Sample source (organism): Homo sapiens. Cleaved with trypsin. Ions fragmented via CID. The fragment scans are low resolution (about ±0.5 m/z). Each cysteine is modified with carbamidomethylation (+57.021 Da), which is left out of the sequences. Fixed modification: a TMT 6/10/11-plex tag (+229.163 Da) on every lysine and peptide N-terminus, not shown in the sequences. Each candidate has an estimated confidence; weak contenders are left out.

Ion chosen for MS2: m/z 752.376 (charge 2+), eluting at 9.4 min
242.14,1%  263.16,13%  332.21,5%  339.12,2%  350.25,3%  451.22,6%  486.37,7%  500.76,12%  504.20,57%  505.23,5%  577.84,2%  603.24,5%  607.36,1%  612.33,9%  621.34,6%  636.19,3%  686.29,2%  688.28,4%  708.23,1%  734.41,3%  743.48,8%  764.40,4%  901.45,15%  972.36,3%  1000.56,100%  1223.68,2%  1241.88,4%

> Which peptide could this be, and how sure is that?
1. YNEQHVPGSPF - confident, 99%

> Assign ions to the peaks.
y2: 263.16
y3-H2O: 332.21
y3: 350.25
b5(2+): 451.22
y5-H2O: 486.37
b6(2+): 500.76
y5: 504.20
y5+i: 505.23
y6: 603.24
b9-H2O(2+): 612.33
b9(2+): 621.34
b3: 636.19
precursor-H2O(2+): 743.48
b4: 764.40
b5: 901.45
b6: 1000.56
b9-H2O: 1223.68

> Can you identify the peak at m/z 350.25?
m/z 350.25 is identified as y3, representing the last 3 residues (SPF), charge 1+.

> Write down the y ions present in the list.
y2, y3, y5 and y6.